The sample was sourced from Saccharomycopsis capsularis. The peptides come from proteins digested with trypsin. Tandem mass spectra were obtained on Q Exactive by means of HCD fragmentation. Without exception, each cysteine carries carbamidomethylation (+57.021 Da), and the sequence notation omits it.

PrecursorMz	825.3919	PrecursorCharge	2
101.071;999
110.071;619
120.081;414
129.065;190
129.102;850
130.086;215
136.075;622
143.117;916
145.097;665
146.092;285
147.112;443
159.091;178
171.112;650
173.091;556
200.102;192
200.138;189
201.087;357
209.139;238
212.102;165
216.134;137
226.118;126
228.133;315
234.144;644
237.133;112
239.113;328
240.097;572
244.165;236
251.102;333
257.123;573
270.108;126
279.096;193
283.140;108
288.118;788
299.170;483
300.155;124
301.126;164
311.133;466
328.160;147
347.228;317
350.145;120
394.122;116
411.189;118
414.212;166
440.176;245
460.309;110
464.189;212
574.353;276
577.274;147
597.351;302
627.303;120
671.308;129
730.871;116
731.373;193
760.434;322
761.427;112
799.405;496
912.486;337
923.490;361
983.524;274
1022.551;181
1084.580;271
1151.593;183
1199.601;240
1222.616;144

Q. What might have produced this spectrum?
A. TADYDTAISDFFRK (prob. 99%)

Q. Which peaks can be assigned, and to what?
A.
  147.112 y1
  597.351 y4
  799.405 y6
  912.486 y7
  983.524 y8
  1084.580 y9
  1199.601 y10
  173.091 b2
  288.118 b3
  129.102 y1-H2O
  130.086 y1-NH3
  270.108 b3-H2O
  145.097 a2
  394.122 DYD internal
  120.081 imm. F
  136.075 imm. Y

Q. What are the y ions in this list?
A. y1, y4, y6, y7, y8, y9 and y10.

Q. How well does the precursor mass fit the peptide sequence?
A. Error -2.5 ppm vs. calculated m/z 825.3939.

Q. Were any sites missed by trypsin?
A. 1 missed, following R13.